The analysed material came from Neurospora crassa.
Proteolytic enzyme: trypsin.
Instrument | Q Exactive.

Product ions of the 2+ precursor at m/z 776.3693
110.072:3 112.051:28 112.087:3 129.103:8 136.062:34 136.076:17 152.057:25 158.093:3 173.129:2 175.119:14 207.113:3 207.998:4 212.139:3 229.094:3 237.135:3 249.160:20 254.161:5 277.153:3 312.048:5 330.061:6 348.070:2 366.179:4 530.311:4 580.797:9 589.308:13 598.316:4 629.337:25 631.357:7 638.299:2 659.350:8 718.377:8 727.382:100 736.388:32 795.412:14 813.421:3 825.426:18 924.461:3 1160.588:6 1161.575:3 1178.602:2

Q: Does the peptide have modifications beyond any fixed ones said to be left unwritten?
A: Yes. To report: phosphorylation on S7.

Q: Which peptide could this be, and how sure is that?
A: YIPREPS(+79.97)PQQTR 0.99

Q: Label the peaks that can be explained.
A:
* 175.119 = y1
* 629.337 = y5
* 638.299 = y10++
* 277.153 = b2
* 530.311 = b4
* 659.350 = b5
* 158.093 = y1-NH3
* 795.412 = y7-H3PO4
* 924.461 = y8-H3PO4
* 589.308 = y10-H3PO4++
* 825.426 = b7-H3PO4
* 1178.602 = b10-H3PO4
* 249.160 = a2
* 631.357 = a5
* 727.382 = precursor-H3PO4++
* 254.161 = int PR
* 112.087 = Imm-R-NH3
* 136.076 = Imm-Y

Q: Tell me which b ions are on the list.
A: b2, b4 and b5.

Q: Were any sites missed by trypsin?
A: Missed cleavages: 1; C-terminal to R4.

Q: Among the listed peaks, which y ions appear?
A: y1, y5 and y10.

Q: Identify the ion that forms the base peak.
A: At m/z 727.382 the ion is precursor-H3PO4++, which denotes the whole peptide after loss of phosphoric acid.